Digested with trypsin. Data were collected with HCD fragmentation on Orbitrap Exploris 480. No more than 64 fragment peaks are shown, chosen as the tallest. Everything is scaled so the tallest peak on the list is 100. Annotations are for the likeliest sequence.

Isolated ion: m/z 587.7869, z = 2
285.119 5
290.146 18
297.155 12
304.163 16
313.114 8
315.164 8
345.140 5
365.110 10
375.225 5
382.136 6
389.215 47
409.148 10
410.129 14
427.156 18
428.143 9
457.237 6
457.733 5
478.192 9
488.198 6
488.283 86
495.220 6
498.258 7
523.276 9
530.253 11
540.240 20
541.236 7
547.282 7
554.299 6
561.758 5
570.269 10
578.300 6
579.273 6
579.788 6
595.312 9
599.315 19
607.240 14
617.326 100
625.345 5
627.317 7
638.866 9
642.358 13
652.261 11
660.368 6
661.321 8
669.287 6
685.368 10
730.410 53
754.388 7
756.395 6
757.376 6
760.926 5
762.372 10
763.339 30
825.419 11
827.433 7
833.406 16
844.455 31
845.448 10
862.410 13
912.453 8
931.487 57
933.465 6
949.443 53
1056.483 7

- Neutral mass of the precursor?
  1173.559 Da, where the mass equals 2 times (m/z − 1.00728).

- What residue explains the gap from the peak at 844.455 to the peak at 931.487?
  The separation is 87.032, consistent with serine (S) at residue mass 87.032.

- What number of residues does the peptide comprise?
  10 residues long.

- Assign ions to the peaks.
  290.146 y2
389.215 y3
488.283 y4
617.326 y5
730.410 y6
844.455 y7
931.487 y8
599.315 y5-H2O
827.433 y7-NH3
457.237 y8-H2O 2+
457.733 y8-NH3 2+
313.114 b3-H2O
427.156 b4-H2O
428.143 b4-NH3
540.240 b5-H2O
669.287 b6-H2O
579.273 precursor-NH3 2+
297.155 int(SNL-H2O)
315.164 int(SNL)

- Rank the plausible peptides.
  1) ENSNLEVVDR - secure, 99%

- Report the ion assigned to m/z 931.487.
  Peak at m/z 931.487, assigned y8: the last 8 residues (SNLEVVDR), charge 1+.